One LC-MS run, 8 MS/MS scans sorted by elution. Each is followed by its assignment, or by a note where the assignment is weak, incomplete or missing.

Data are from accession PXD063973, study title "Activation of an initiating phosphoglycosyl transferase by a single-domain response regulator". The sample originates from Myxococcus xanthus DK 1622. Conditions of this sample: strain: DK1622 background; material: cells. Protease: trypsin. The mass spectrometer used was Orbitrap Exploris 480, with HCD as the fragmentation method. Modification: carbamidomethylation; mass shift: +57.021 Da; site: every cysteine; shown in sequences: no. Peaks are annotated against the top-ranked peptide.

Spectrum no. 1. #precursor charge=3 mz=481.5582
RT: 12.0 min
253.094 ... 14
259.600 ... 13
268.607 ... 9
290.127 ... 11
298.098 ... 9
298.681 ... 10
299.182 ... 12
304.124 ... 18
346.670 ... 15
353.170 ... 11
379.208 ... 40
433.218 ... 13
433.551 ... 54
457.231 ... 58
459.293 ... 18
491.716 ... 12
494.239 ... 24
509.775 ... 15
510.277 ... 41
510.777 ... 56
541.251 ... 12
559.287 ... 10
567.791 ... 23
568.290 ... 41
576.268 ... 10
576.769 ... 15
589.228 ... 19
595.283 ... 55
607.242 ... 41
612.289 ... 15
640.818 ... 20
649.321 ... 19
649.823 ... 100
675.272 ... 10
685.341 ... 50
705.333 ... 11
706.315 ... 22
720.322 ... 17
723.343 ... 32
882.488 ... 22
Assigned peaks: no ion series assigned
Best match: unassigned
Precursor neutral mass: 1441.653 Da

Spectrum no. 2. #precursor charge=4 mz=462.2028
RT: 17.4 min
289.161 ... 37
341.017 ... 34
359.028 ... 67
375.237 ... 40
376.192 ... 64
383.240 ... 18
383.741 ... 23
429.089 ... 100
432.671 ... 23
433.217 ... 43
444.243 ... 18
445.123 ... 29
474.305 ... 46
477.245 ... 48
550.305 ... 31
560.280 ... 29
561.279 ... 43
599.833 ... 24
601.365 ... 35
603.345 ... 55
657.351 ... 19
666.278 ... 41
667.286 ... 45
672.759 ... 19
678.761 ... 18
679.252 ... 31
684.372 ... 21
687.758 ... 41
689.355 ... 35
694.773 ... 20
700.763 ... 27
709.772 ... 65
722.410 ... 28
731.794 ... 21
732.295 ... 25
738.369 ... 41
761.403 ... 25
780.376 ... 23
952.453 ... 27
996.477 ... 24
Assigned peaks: no ion series assigned
Best match: unidentified
Precursor neutral mass: 1844.782 Da

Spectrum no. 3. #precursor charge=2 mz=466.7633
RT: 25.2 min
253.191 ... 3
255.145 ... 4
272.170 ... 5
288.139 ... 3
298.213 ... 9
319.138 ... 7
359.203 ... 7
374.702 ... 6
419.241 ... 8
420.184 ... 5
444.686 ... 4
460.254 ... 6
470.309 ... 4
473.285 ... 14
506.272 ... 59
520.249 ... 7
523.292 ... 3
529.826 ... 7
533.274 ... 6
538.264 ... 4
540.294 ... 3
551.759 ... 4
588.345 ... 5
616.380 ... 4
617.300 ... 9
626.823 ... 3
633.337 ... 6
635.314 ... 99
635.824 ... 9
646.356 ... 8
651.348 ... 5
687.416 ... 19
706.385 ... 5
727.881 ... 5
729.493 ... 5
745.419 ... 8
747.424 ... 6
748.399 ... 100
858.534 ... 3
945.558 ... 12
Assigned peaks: 748.40 y6; 635.31 y5; 506.27 y4; 617.30 y5-H2O; 298.21 b3; 374.70 y6²⁺
Best match: ALLEM[+15.9949]LAR
Certainty: very low, 30%
Precursor neutral mass: 931.512 Da

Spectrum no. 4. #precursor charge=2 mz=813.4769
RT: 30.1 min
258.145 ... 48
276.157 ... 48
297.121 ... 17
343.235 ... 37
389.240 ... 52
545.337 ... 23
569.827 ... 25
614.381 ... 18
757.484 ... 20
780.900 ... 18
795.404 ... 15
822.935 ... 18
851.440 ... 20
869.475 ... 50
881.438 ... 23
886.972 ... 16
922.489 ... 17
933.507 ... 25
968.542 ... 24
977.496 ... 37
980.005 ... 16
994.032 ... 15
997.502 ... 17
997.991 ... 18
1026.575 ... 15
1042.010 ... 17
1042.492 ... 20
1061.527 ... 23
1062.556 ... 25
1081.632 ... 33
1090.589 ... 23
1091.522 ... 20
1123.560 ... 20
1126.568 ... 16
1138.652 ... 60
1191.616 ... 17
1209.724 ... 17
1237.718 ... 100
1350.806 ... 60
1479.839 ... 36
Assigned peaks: no ion series assigned
Best match: unknown
Precursor neutral mass: 1624.939 Da

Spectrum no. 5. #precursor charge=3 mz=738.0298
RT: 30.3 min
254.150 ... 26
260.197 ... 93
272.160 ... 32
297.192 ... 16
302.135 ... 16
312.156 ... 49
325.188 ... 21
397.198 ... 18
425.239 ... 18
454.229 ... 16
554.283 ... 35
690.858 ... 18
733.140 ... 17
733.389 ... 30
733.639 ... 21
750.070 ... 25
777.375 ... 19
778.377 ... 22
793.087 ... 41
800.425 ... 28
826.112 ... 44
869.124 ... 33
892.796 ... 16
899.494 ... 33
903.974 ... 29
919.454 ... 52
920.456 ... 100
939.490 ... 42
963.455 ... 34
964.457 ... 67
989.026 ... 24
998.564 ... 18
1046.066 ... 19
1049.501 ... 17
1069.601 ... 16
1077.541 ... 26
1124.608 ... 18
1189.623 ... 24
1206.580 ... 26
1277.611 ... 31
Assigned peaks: no ion series assigned
Best match: no confident match
Precursor neutral mass: 2211.068 Da
Several fragments fit a peptide of similar m/z: LGTAEVESALVAHETVAEAAVVGRPDDLK, 4+, precursor 737.64. Ions: 260.20 y2; 272.16 b3; 800.43 y7; 899.49 y8; 998.56 y9; 1069.60 y10

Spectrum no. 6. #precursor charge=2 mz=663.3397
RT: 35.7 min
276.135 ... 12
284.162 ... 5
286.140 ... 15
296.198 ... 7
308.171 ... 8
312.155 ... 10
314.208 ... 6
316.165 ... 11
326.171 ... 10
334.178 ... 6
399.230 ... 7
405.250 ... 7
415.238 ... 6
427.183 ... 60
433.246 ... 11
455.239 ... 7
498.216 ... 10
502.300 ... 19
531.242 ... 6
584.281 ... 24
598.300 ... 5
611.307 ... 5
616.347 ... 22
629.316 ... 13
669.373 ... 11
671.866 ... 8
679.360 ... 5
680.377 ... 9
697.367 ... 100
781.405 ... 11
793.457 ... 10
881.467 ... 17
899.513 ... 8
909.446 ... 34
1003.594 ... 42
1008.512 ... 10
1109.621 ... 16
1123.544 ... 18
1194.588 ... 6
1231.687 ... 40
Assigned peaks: no ion series assigned
Best match: unknown
Precursor neutral mass: 1324.665 Da
Several fragments fit a peptide of similar m/z: LLSLSNEPMPLLETFKR, 3+, precursor 663.37. Ions: 314.21 b3; 680.38 y5; 793.46 y6; 1003.59 y8; 1231.69 y10

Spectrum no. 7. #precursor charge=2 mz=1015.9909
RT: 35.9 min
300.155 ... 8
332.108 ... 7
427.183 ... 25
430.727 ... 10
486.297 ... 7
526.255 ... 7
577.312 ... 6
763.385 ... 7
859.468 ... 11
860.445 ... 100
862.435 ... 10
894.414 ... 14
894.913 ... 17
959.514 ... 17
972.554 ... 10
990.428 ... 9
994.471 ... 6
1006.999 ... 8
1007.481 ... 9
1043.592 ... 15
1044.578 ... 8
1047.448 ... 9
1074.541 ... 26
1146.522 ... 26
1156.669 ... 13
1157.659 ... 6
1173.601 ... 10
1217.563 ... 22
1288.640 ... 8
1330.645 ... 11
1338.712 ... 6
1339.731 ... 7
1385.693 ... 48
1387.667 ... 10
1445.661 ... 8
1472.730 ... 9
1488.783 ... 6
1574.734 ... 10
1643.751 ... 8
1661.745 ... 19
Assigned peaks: no ion series assigned
Best match: unknown
Precursor neutral mass: 2029.967 Da

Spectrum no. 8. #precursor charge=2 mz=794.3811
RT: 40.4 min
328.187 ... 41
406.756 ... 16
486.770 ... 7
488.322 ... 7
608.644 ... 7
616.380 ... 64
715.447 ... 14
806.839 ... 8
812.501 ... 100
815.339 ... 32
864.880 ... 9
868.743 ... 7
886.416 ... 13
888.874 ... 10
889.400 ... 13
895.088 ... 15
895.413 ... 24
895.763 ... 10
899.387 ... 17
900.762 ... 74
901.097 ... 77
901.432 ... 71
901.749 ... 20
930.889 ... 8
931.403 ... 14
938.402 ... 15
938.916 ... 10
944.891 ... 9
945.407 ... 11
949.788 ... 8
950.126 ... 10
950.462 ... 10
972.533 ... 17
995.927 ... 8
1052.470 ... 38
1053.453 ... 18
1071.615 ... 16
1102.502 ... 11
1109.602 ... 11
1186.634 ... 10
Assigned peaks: no ion series assigned
Best match: no confident match
Precursor neutral mass: 1586.748 Da